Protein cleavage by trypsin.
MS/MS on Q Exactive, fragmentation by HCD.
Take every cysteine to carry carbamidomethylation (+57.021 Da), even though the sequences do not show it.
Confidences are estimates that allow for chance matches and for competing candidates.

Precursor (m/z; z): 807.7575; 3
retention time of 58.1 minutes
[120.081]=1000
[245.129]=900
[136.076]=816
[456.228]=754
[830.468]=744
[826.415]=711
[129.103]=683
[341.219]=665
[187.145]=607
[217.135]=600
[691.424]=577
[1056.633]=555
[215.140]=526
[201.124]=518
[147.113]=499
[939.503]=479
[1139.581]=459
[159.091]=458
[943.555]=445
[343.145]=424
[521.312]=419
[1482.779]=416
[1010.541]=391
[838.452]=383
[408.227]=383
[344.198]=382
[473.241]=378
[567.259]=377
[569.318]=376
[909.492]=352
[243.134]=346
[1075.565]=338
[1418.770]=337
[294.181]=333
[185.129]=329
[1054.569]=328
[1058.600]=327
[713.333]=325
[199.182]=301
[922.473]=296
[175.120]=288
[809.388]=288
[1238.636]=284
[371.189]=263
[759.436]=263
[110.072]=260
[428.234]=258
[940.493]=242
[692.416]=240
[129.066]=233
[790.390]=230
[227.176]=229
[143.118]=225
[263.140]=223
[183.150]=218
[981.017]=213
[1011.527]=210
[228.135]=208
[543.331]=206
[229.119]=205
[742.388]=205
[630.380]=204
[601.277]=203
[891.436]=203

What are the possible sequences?
  LEQPMNLIPFVETAM[+15.9949]GLLNFK	99%

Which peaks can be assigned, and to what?
120.081 imm(F), 129.103 y1-H2O, 147.113 y1, 215.140 a2, 243.134 b2, 294.181 y2, 341.219 NLI internal, 343.145 PMN internal, 344.198 PFV internal, 371.189 b3, 408.227 y3, 456.228 PMNL internal, 473.241 PFVE internal, 521.312 y4, 569.318 PMNLI internal, 691.424 y6, 713.333 b6, 809.388 b7-NH3, 826.415 b7, 838.452 y7, 909.492 y8, 922.473 b8-NH3, 939.503 b8, 1010.541 y9, 1139.581 y10, 1238.636 y11, 1418.770 y13-CH4SO, 1482.779 y13